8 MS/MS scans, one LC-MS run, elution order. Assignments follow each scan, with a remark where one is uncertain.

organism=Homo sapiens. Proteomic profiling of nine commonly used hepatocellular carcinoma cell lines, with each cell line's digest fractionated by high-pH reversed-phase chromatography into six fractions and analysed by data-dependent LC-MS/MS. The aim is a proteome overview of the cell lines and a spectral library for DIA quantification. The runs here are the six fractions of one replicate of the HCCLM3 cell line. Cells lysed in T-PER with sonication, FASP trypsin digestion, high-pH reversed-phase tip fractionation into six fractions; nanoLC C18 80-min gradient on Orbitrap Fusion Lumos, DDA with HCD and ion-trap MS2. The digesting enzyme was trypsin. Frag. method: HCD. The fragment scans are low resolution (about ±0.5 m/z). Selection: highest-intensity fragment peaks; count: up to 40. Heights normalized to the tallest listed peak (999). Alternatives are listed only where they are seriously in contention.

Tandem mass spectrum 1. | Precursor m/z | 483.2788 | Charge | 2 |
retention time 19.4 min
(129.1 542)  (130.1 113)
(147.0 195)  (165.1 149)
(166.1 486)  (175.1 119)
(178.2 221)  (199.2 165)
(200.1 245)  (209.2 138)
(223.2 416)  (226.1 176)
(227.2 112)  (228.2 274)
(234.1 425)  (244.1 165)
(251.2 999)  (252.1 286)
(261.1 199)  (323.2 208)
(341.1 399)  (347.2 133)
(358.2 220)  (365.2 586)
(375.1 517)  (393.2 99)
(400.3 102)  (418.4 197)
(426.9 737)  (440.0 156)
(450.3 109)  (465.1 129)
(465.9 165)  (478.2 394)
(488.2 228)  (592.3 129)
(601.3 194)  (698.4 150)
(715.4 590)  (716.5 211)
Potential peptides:
1. LHNLINNK	0.99
Modified residues: none
Share of listed intensity explained: 59%
Observed mass: 964.543 Da
Assigned peaks:
* 129.1 = y1-H2O
* 147.0 = y1
* 223.2 = a2
* 244.1 = y2-NH3
* 251.2 = b2
* 261.1 = y2
* 347.2 = b3-H2O
* 358.2 = y6++ or y3-NH3
* 365.2 = b3
* 375.1 = y3
* 426.9 = y7++
* 450.3 = a4
* 478.2 = b4
* 488.2 = y4
* 601.3 = y5
* 698.4 = y6-NH3
* 715.4 = y6
* 716.5 = y6 M+1

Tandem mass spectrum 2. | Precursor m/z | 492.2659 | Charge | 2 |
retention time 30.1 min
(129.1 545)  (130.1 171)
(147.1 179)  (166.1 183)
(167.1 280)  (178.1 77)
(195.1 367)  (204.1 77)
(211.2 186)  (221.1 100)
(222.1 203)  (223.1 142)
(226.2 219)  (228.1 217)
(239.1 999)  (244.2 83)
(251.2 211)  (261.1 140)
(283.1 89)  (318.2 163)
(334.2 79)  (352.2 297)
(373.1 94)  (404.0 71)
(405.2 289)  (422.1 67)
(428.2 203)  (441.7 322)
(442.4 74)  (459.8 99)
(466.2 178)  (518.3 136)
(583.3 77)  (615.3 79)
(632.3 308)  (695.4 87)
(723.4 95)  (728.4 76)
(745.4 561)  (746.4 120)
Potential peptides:
1. THLNLSGNK	0.99
Modified residues: none
Share of listed intensity explained: 62%
Observed mass: 982.517 Da
Assigned peaks:
* 129.1 = y1-H2O
* 147.1 = y1
* 211.2 = a2
* 221.1 = b2-H2O
* 239.1 = b2
* 261.1 = y2
* 318.2 = y3
* 334.2 = b3-H2O
* 352.2 = b3
* 373.1 = y7++
* 405.2 = y4
* 441.7 = y8++
* 466.2 = b4
* 518.3 = y5
* 615.3 = y6-NH3
* 632.3 = y6
* 723.4 = b7
* 728.4 = y7-NH3
* 745.4 = y7
* 746.4 = y7 M+1

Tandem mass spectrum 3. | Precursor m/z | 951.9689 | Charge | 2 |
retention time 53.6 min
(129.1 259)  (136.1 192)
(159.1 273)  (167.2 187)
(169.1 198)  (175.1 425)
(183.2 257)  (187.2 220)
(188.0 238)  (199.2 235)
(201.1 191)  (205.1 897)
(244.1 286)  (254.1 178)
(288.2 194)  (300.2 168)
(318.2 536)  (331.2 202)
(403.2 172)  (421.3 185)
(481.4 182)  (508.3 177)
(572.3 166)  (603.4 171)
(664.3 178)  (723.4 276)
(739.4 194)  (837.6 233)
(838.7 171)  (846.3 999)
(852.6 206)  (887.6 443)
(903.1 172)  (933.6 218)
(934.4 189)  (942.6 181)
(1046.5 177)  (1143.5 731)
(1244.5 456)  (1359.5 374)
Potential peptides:
1. GM[+15.9949]LIIDTPGHESFSNLR	0.99
Modified residues: oxidation on M2
Share of listed intensity explained: 46%
Observed mass: 1901.923 Da
Assigned peaks:
* 175.1 = y1
* 187.2 = b2-H2O
* 188.0 = b2-NH3
* 205.1 = b2
* 288.2 = y2
* 300.2 = b3-H2O
* 318.2 = b3
* 403.2 = a4
* 572.3 = y10++
* 723.4 = y6
* 852.6 = y7
* 1046.5 = y9
* 1143.5 = y10
* 1244.5 = y11
* 1359.5 = y12

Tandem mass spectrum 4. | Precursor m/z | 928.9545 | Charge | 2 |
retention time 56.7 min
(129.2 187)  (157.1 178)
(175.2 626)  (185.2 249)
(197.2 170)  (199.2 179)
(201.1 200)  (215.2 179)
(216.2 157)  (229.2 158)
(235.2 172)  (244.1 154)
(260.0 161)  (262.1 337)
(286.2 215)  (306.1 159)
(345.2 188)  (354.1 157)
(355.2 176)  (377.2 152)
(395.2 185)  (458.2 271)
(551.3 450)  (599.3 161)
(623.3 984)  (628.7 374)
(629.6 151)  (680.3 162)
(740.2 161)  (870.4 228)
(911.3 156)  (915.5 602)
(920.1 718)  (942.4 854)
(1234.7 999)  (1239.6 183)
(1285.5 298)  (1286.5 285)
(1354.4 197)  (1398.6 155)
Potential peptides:
1. IATSLDGFDVASVQQQR and a sodium ion in place of a proton (+21.982 Da), position not fixed by the fragments	0.40
Observed mass: 1855.894 Da
Assigned peaks:
* 157.1 = y1-H2O or a2
* 175.2 = y1
* 185.2 = b2
* 286.2 = b3
* 345.2 = a4
* 355.2 = b4-H2O
* 458.2 = y8++ or a5
* 623.3 = b6
* 680.3 = b7
* 915.5 = y8
* 920.1 = precursor-H2O++
* 942.4 = b9
* 1234.7 = y11

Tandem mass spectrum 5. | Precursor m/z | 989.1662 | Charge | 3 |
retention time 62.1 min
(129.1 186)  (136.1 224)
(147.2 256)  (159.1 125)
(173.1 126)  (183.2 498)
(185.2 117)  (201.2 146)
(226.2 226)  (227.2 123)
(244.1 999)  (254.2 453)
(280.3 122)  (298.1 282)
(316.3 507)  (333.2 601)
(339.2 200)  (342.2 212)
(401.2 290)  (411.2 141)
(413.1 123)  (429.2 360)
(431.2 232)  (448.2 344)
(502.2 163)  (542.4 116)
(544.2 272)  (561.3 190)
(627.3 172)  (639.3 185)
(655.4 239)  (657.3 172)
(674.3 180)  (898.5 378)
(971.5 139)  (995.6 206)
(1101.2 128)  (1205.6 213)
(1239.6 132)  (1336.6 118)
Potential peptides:
1. VTAYSPLGSPDRPWAKPEDPSLLEDPK	0.60
Observed mass: 2964.477 Da
Assigned peaks:
* 129.1 = y1-H2O
* 136.1 = imm. Y
* 147.2 = y1
* 159.1 = imm. W
* 173.1 = a2
* 183.2 = b2-H2O
* 201.2 = b2
* 226.2 = y2-H2O
* 244.1 = y2
* 254.2 = b3-H2O
* 342.2 = y3-NH3
* 401.2 = y7++
* 542.4 = y14+++
* 898.5 = y8
* 995.6 = y9-H2O
* 1239.6 = y11

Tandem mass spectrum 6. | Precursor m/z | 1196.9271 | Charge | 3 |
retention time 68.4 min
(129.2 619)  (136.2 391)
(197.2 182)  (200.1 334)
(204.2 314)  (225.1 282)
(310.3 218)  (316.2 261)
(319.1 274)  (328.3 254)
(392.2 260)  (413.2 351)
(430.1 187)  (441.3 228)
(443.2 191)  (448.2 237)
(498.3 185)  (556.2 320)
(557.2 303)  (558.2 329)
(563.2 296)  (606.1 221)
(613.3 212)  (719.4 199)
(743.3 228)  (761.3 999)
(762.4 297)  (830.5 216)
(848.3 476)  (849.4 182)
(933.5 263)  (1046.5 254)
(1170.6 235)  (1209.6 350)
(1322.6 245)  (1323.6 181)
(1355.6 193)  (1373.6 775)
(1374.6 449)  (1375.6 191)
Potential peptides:
1. KAQLDYVDLYLIHSPMSLKPGEELSPTDEN[+0.9840]GK	0.98
Modified residues: deamidation on N30
Share of listed intensity explained: 79%
Observed mass: 3587.759 Da
Assigned peaks:
* 129.2 = y1-H2O
* 136.2 = imm. Y
* 200.1 = b2
* 204.2 = y2
* 225.1 = y4++
* 310.3 = b3-H2O
* 319.1 = y3
* 328.3 = b3
* 413.2 = a4
* 430.1 = y4-H2O
* 441.3 = b4
* 448.2 = y4
* 556.2 = b5
* 563.2 = y5
* 719.4 = b6
* 743.3 = y7-H2O
* 761.3 = y7
* 762.4 = y7 M+1
* 830.5 = b14++
* 848.3 = y8
* 849.4 = y8 M+1
* 933.5 = b8
* 1046.5 = b9
* 1209.6 = b10
* 1322.6 = b11
* 1323.6 = b11 M+1
* 1355.6 = y13-H2O
* 1373.6 = y13
* 1374.6 = y13 M+1

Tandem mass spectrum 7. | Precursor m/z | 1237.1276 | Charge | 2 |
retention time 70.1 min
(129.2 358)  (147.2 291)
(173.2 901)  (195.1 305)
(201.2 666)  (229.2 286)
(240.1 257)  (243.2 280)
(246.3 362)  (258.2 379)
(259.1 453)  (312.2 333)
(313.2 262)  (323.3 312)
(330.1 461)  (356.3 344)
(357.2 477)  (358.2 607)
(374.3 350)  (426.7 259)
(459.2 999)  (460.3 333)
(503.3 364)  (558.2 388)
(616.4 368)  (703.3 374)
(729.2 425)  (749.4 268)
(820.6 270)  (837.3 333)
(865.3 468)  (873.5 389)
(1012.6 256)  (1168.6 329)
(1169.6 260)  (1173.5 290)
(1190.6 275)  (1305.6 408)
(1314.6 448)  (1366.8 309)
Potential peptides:
1. TVEEVLGHFGVN[+0.9840]ESTGLSLEQVK	0.80
2. TVEEVLGHFGVNESTGLSLEQVK at M+1	0.15
The 1 Da shift has two readings: isotope or deamidation.
Observed mass: 2472.241 Da
Assigned peaks (first sequence):
* 129.2 = y1-H2O
* 147.2 = y1
* 173.2 = a2
* 201.2 = b2
* 229.2 = y2-NH3
* 246.3 = y2
* 312.2 = b3-H2O
* 330.1 = b3
* 356.3 = y3-H2O
* 374.3 = y3
* 459.2 = b4
* 460.3 = b4 M+1
* 503.3 = y4
* 558.2 = b5
* 616.4 = y5
* 703.3 = y6
* 820.6 = b16-H2O++
* 865.3 = b8
* 873.5 = y8
* 1012.6 = b9
* 1168.6 = b11
* 1169.6 = b11 M+1
* 1173.5 = y11-NH3
* 1190.6 = y11
* 1305.6 = y12

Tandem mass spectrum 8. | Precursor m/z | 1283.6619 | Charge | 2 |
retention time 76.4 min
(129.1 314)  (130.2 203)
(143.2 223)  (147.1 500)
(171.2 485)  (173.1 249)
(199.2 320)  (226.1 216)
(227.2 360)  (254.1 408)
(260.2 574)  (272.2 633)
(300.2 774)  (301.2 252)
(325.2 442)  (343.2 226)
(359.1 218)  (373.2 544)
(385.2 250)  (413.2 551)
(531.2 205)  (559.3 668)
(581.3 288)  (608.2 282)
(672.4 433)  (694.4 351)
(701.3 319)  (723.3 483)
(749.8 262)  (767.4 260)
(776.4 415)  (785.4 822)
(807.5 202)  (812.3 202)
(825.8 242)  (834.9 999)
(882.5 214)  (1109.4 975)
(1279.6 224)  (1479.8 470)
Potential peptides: no confident match
Observed mass: 2565.309 Da